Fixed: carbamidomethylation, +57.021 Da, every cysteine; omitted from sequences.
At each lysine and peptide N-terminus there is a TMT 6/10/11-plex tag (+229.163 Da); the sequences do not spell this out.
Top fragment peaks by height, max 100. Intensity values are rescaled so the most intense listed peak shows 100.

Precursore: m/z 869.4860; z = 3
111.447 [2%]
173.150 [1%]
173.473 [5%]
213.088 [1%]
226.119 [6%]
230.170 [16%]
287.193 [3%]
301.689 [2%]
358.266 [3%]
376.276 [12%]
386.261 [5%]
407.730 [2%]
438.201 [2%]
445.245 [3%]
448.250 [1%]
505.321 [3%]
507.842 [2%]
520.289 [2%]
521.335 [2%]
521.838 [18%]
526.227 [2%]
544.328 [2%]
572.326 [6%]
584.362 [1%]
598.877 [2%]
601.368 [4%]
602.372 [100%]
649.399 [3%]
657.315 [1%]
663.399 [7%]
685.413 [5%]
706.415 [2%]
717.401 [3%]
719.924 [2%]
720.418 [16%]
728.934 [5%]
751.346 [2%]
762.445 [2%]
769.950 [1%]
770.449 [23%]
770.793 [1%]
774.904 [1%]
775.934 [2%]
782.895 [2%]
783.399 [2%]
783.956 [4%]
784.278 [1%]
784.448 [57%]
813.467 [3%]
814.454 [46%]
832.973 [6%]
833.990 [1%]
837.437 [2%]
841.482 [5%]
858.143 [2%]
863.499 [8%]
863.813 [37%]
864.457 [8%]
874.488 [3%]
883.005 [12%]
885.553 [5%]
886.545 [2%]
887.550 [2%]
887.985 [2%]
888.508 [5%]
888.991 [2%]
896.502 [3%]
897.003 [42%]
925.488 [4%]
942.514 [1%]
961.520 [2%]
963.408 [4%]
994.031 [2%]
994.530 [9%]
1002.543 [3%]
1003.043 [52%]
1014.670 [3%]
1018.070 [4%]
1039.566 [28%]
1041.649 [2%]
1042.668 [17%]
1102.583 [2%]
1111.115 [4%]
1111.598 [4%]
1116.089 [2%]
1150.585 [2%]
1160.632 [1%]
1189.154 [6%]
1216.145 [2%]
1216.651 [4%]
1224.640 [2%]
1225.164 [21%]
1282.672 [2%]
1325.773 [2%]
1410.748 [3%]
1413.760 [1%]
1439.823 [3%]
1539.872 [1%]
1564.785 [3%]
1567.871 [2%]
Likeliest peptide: GVGELKPGENQPQPDPEK
Match confidence: high
Other possibilities: none found
Chemical formula: C106[13C]12H191N26[15N]3O36
Monoisotopic mass: 2605.4320 Da
From protein: Uncharacterized protein (CHLRE_06g259850v5, A8HXM1)
Protein positions: 68-85
Organism: Chlamydomonas reinhardtii
Precursor neutral mass: 2605.436 Da
Annotation: 213.088 (PD internal) | 226.119 (QP internal) | 230.170 (tag ion) | 287.193 (b1) | 301.689 (y3++) | 358.266 (a2) | 376.276 (y1) | 386.261 (b2) | 407.730 (y5++) | 438.201 (PQPD internal) | 505.321 (y2) | 520.289 (y7++) | 521.838 (b6++) | 526.227 (PGENQ internal) | 544.328 (a4) | 572.326 (b4) | 584.362 (y3-H2O) | 598.877 (b8++) | 602.372 (y3) | 663.399 (b9++) | 685.413 (b5) | 717.401 (y4) | 720.418 (b10++) | 775.934 (b11-NH3++) | 782.895 (y12++) | 783.399 (y12++ M+1) | 784.448 (b11++) | 814.454 (y5) | 832.973 (b12++) | 863.813 (parent-NH3+++) | 897.003 (b13++) | 925.488 (y6-NH3) | 942.514 (y6) | 961.520 (y13++) | 994.031 (b15-H2O++) | 994.530 (b15-NH3++) | 1003.043 (b15++) | 1014.670 (a6) | 1018.070 (y14++) | 1039.566 (y7) | 1042.668 (b6) | 1102.583 (y16-NH3++) | 1116.089 (b17++) | 1160.632 (y17++) | 1439.823 (b10) | 1564.785 (y12)

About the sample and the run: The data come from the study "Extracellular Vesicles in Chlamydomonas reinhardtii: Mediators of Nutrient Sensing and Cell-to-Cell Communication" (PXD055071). Sample from Chlamydomonas reinhardtii. Experimental condition: material: extracellular vesicles from culture medium. The proteins underwent trypsin digestion. Acquisition details: instrument Orbitrap Fusion, fragmentation HCD.